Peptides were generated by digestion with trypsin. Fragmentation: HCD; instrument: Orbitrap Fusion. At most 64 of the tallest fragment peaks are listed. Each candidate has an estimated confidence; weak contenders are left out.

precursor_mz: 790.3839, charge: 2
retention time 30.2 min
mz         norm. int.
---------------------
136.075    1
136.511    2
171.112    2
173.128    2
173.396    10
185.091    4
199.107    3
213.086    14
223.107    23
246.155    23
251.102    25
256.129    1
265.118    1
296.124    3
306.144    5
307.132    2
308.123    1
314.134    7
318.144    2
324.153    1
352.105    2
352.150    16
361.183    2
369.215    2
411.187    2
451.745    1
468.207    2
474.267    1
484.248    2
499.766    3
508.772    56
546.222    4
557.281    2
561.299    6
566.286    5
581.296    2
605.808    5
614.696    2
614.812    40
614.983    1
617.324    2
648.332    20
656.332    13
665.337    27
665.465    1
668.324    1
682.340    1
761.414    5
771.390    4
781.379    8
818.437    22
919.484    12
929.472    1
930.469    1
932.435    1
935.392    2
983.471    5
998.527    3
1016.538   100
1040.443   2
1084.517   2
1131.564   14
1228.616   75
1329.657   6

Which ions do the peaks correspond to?
1016.54 y10; 1228.62 y12; 508.77 y10 2+; 614.81 y12 2+; 665.34 y13 2+; 251.10 b2; 223.11 a2; 246.16 y2; 818.44 y8; 648.33 y6; 352.15 b3; 213.09 int(PD); 1131.56 y11; 656.33 y13-H2O 2+; 919.48 y9; 781.38 precursor-H2O 2+; 314.13 int(TPD); 1329.66 y13; 561.30 y5; 761.41 y7; 566.29 y11 2+; 605.81 y12-H2O 2+; 185.09 int(PD-CO); 546.22 b5-H2O; 296.12 int(TPD-H2O); 199.11 int(TP); 499.77 y10-H2O 2+; 998.53 y10-H2O; 411.19 int(TPDP); 171.11 int(GL); 581.30 int(PDPTGL); 369.22 int(PTGL); 468.21 int(PDPTG); 557.28 y11-H2O 2+; 361.18 y3; 474.27 y4; 324.15 a3; 256.13 int(PTG); 136.08 imm. Y; 932.44 b9; 265.12 int(YT)

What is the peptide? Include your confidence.
SYTPDPTGLSSIDAR
Confidence in the match: 0.99

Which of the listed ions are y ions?
y2, y3, y4, y5, y6, y7, y8, y9, y10, y11, y12 and y13.

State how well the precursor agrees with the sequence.
Calculated m/z 790.3836 implies an error of +0.4 ppm.

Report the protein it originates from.
Putative isomerase YddE (yddE, A0A0D8FVF8), residues 153 to 167.